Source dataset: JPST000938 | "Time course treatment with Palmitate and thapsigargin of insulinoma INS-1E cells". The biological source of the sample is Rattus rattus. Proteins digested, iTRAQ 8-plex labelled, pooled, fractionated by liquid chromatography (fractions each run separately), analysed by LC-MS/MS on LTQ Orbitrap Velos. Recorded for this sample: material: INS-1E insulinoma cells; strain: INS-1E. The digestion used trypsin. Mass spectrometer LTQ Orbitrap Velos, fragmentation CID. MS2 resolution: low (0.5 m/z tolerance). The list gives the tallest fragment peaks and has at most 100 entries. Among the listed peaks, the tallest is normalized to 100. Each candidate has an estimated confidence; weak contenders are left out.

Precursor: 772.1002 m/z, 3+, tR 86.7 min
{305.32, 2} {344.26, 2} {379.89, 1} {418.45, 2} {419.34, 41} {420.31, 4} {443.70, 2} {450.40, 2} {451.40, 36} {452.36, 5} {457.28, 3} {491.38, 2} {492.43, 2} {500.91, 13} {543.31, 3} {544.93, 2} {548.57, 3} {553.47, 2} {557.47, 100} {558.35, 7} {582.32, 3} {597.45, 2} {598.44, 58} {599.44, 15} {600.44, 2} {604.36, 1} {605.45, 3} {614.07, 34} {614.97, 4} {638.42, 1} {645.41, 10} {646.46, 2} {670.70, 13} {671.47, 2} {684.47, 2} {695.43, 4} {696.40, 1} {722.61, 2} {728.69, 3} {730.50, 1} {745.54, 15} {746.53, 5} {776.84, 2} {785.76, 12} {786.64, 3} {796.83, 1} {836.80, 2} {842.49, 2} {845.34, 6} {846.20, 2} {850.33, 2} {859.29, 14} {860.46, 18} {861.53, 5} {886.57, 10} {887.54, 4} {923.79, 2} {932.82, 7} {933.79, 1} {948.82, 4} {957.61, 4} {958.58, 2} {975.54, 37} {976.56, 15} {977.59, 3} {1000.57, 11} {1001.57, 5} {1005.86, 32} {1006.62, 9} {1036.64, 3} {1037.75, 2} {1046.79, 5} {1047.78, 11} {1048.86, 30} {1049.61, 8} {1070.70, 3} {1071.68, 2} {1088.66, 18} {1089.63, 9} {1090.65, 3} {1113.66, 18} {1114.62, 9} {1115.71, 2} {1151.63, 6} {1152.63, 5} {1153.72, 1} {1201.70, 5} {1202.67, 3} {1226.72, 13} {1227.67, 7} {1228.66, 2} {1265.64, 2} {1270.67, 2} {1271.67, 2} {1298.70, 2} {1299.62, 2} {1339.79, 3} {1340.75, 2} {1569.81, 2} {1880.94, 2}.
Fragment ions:
451.40	y(1) +K[iTRAQ8plex]
598.44	y(2) +F
745.54	y(3) +F
860.46	y(4) +D
975.54	y(5) +D
1088.66	y(6) +L
1201.70	y(7) +L
948.82	y(13)++
419.34	b(1) +[iTRAQ8plex]-N
645.41	b(3) +PE
886.57	b(5) +LQ
1000.57	b(6) +N
500.91	b(6)++
1113.66	b(7) +L
557.47	b(7)++
1226.72	b(8) +L
614.07	b(8)++
1339.79	b(9) +L
670.70	b(9)++
785.76	b(11)++ +DD
859.29	b(12)++ +F
957.61	y(5)-H2O
1070.70	y(6)-H2O
548.57	b(7)-H2O++
420.31	b(1) isotope
452.36	y(1) isotope
599.44	y(2) isotope
646.46	b(3) isotope
746.53	y(3) isotope
861.53	y(4) isotope
887.54	b(5) isotope
958.58	y(5)-H2O isotope
976.56	y(5) isotope
1001.57	b(6) isotope
1089.63	y(6) isotope
1114.62	b(7) isotope
1202.67	y(7) isotope
1227.67	b(8) isotope
1340.75	b(9) isotope
Best candidate: [iTRAQ8plex]-NPELQNLLLDDFFK[iTRAQ8plex] (99%)
Calculated mass: 2313.2830 Da; Precursor error: -1.8 ppm; Explained intensity: 72%; Bonds covered: 11 of 13; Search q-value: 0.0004; Residues the ladder does not order: P2-E3, L4-Q5